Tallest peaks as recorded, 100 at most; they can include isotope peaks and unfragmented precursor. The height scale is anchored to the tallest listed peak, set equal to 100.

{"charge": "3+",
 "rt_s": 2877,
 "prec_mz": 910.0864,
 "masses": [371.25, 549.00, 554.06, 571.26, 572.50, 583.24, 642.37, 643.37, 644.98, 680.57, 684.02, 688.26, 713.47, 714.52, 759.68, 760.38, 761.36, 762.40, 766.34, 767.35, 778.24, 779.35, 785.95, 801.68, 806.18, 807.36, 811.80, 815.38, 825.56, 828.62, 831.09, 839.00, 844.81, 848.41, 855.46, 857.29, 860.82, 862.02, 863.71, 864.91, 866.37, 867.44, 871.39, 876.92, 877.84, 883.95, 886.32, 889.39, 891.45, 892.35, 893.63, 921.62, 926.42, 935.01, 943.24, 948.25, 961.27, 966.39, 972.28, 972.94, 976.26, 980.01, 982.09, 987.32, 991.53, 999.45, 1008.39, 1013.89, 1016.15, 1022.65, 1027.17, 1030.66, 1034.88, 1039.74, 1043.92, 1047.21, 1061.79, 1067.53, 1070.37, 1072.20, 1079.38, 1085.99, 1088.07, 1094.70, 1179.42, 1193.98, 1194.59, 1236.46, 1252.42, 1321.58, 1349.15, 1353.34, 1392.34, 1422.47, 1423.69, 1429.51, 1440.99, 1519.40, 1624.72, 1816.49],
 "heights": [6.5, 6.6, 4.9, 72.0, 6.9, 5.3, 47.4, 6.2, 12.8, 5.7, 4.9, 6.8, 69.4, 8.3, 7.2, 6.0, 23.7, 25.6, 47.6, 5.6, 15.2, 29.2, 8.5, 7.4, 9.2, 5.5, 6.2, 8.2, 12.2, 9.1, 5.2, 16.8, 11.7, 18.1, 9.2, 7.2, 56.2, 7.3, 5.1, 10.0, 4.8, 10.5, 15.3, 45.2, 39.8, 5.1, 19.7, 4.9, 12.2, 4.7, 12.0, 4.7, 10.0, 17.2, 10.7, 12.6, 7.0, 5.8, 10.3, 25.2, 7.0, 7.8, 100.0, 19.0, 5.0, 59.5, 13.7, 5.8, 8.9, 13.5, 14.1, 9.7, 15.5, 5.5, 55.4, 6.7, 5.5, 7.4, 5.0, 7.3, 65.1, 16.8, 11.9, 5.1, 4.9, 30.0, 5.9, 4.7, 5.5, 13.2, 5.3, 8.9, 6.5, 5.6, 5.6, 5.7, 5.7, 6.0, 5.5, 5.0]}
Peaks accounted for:
  571.26 y5+
  642.37 y6+
  643.37 y6+ isotope
  644.98 y12++
  688.26 y13++
  713.47 y7+
  714.52 y7+ isotope
  760.38 b14-H2O++
  766.34 b7+
  767.35 b7+ isotope
  801.68 y15++
  860.82 y8+
  886.32 b17-H3PO4++
  935.01 b17++
  972.94 y18-H2O++
  982.09 y18++
  999.45 b18-H2O++
  1008.39 b18++
  1030.66 b20-H3PO4++ or y19-H2O++
  1034.88 b19-H2O++
  1043.92 b19++
  1079.38 b20++ or b21-H3PO4++
  1088.07 y20++
  1193.98 y22++
  1353.34 b12+
Sequences that fit:
* ILDPDPDPPS(ph)PESPTETFAAPAEVR (confidence 95%)
Modifications: phosphorylation on S10
Calculated mass: 2727.2317 Da
Precursor error: +2.1 ppm
Explained intensity: 51%
Backbone bonds with an ion: 10 of 24
From protein: Spindlin interactor and repressor of chromatin-binding protein (Spindoc, Q05AH6)
Protein positions: 240-264
Taxon: Mus musculus
Observed mass: 2727.237 Da

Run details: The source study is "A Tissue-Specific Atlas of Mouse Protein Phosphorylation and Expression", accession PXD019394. Organism(s): Mus musculus. Recorded for this sample: run type: fraction series; material: testis; extract: phosphopeptides, SCX-IMAC enrichment; fraction: 3. Enzymatic digestion was performed using trypsin. Instrument and fragmentation method: LTQ Orbitrap, CID. MS2 resolution: low (0.5 m/z tolerance).